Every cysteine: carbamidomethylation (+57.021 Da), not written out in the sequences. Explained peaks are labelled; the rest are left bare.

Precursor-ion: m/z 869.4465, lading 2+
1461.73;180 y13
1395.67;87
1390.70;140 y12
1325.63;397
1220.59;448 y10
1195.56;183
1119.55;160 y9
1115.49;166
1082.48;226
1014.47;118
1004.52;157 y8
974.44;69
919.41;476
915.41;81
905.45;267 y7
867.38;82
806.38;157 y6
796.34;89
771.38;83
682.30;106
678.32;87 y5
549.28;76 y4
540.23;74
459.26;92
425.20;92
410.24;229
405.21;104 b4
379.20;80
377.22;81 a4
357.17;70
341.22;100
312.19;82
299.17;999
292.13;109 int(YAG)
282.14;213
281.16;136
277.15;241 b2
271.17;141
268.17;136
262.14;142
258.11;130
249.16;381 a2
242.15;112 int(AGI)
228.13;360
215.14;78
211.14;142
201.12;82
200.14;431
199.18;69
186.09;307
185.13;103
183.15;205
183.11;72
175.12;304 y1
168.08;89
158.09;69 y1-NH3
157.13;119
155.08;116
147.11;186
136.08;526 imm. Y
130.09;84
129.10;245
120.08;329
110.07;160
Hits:
1. IYAGITDVVQELCTR - 99%
Modified residues: only the fixed ones; Monoisotopic mass: 1736.8767 Da; Error: +1.0 ppm; Share of listed intensity explained: 31%; Bonds covered: 11 of 14; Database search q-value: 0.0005; Precursor neutral mass: 1736.878 Da; Order taken from the database: I1-Y2, L12-T14

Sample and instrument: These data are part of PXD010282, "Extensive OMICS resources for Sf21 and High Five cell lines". Species in the dataset: Spodoptera frugiperda and Trichoplusia ni. Sample details: strain: Sf21; material: cells; extract: tryptic peptides, high pH reversed-phase prefractionated; method: MaxQuant Andromeda peak list, HCD FTMS. The sample was digested using trypsin. Peaks come from MaxQuant's processed lists, in which most multiply charged fragments are given as 1+.